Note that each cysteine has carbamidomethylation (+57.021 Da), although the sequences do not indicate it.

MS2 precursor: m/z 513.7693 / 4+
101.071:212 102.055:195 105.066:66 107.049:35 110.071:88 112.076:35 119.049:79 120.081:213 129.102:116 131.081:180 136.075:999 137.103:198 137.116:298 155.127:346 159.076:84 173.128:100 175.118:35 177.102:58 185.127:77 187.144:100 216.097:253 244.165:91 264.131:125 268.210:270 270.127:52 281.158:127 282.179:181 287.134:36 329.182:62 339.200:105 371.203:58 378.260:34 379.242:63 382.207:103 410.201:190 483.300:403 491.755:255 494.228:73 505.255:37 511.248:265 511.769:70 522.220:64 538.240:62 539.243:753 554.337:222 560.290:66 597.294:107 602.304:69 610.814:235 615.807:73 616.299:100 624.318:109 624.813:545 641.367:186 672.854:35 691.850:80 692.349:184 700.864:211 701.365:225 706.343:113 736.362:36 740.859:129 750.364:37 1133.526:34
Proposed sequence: NR[+10.0083]EELGFR[+10.0083]PEYSASQLK[+8.0142]
Conf.: 0.99
Elemental formula: C70[13C]18H138N16[15N]10O29
Calculated mass: 2051.0430 Da
Precursor error: +2.5 ppm
Intensity explained: 75%
Protein match: Poly [ADP-ribose] polymerase 1 (PARP1, P09874)
Protein positions: 166-182
Interpreted peaks: 155.127 y1+ | 268.210 y2+ | 483.300 y4+ | 554.337 y5+ | 641.367 y6+ | 700.864 y12++ | 281.158 b2+ | 410.201 b3+ | 539.243 b4+ | 270.127 b4++ | 511.769 b8++ | 560.290 b9++ | 624.813 b10++ | 706.343 b11++ | 137.116 y1-H2O+ | 378.260 y3-H2O+ | 379.242 y3-NH3+ | 692.349 y12-NH3++ | 264.131 b2-NH3+ | 522.220 b4-NH3+ | 615.807 b10-H2O++ | 616.299 b10-NH3++ | 740.859 b12-H2O++ | 382.207 a3+ | 511.248 a4+ | 131.081 internal SA-CO | 159.076 internal SA | 216.097 internal SQ | 287.134 internal ASQ | 329.182 internal SQL | 371.203 internal GFR[+10.0083] | 101.071 imm(Q) | 102.055 imm(E) | 120.081 imm(F) | 136.075 imm(Y) | 701.365 y12++ iso1

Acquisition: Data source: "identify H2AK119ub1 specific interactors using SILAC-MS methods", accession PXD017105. Sample from Homo sapiens. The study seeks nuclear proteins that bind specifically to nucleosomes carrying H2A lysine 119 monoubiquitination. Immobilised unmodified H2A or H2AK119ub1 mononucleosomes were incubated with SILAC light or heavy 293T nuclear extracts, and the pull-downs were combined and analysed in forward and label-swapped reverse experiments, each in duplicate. The sample: strain: HEK293T; material: nuclear extract pull-down; extract: mononucleosome pull-down, in-gel digest; bait: H2AK119ub1 mononucleosome and unmodified H2A mononucleosome mixed. Cleavage enzyme: trypsin. Instrument and fragmentation method: Q Exactive, HCD.